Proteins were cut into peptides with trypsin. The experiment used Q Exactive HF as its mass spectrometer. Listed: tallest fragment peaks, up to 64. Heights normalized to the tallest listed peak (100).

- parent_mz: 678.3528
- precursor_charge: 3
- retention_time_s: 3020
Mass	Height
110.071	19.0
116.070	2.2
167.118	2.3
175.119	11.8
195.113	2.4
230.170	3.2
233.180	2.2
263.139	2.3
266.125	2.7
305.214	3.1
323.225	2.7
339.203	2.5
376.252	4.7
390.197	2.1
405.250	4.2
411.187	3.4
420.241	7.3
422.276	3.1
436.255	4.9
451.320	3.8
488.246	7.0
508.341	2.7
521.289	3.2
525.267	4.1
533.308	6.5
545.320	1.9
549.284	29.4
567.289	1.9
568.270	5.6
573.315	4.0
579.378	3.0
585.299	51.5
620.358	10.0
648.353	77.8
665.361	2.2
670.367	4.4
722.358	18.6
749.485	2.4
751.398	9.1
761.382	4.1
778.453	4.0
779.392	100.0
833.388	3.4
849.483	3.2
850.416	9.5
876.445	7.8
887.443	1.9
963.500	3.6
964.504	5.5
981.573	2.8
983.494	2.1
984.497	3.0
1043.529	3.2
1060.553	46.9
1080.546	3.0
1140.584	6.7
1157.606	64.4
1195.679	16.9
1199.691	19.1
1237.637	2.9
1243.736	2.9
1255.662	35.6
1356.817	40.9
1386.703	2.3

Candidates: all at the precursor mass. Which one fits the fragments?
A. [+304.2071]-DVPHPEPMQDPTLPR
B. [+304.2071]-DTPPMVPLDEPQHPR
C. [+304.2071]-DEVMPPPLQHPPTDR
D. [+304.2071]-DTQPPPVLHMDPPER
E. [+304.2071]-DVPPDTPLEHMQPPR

The peptide is [+304.2071]-DEVMPPPLQHPPTDR (C). Matches (b and y ions) = 2 for A, 3 for B, 13 for C, 3 for D and 2 for E.

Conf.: very strong, 99%
Ion assignments: 110.07 [immonium H] | 167.12 [internal-PP-CO] | 175.12 [y1] | 195.11 [internal-PP] | 266.13 [internal-QH] | 305.21 [cleaved tag] | 339.20 [internal-PLQ] | 405.25 [internal-PPPL] | 411.19 [internal-PPTD] | 420.24 [b1] | 436.26 [internal-PPLQ] | 488.25 [y4] | 521.29 [a2] | 533.31 [internal-PPPLQ] | 549.28 [b2] | 567.29 [y5-H2O] | 568.27 [y5-NH3] | 573.32 [internal-PPLQH] | 585.30 [y5] | 620.36 [a3] | 648.35 [b3] | 670.37 [internal-PPPLQH] | 722.36 [y6] | 751.40 [a4] | 761.38 [b4-H2O] | 779.39 [b4] | 833.39 [y7-NH3] | 850.42 [y7] | 876.45 [b5] | 963.50 [y8] | 1043.53 [y9-NH3] | 1060.55 [y9] | 1140.58 [y10-NH3] | 1157.61 [y10] | 1237.64 [y11-NH3]
Probably co-isolated: [+304.2071]-ATMGLAGK[+304.2071] [z=2] - 451.32 [y1] | 508.34 [y2] | 579.38 [y3] | 665.36 [b4] | 749.49 [y5] | 849.48 [b6] | 981.57 [y7]